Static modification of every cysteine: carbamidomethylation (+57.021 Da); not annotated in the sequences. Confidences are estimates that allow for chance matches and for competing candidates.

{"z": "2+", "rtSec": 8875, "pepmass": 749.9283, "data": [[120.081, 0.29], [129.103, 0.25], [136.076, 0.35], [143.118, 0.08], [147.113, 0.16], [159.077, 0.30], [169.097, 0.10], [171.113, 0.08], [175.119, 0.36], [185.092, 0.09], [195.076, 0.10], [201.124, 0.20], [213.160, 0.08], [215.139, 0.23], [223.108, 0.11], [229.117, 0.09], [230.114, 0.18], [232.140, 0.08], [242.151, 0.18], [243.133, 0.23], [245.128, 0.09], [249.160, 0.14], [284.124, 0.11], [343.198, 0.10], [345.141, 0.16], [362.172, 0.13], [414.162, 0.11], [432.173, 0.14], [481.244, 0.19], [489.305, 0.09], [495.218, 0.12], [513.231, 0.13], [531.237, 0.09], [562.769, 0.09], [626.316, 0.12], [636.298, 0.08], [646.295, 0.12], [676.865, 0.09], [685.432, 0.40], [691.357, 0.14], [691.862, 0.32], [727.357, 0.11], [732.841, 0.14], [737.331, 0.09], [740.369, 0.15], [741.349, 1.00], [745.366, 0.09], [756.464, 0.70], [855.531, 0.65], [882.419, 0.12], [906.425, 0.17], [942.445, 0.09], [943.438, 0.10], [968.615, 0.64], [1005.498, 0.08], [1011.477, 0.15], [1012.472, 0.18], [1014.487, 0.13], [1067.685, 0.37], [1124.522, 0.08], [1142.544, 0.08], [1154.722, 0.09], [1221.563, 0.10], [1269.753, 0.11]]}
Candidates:
1. TGAN(+0.98)SVLVAPVTLGAK (very high)
Matched intensity: 43%
Backbone bonds with an ion: 10 of 15
Observed mass: 1497.842 Da
Residues whose order the peaks leave open: T1-G2, P10-V11, T12-A15
Ions assigned: 129.10 (y1-18) | 147.11 (y1) | 159.08 (b2) | 201.12 (y2-17) | 230.11 (b3) | 242.15 (internal LGA) | 343.20 (internal TLGA) | 345.14 (b4) | 414.16 (b5-18) | 432.17 (b5) | 489.31 (y5) | 513.23 (b6-18) | 531.24 (b6) | 626.32 (b7-18) | 685.43 (y7) | 756.46 (y8) | 855.53 (y9) | 968.62 (y10) | 1067.69 (y11) | 1154.72 (y12) | 1269.75 (y13)

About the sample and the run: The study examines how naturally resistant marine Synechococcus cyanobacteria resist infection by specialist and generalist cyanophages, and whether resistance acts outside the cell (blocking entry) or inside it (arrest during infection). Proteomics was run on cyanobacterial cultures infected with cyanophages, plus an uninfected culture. Recorded for this sample: organism: Synechococcus; treatment: cyanophage infection. The digest was prepared with trypsin. Instrument: Q Exactive; fragmentation: HCD.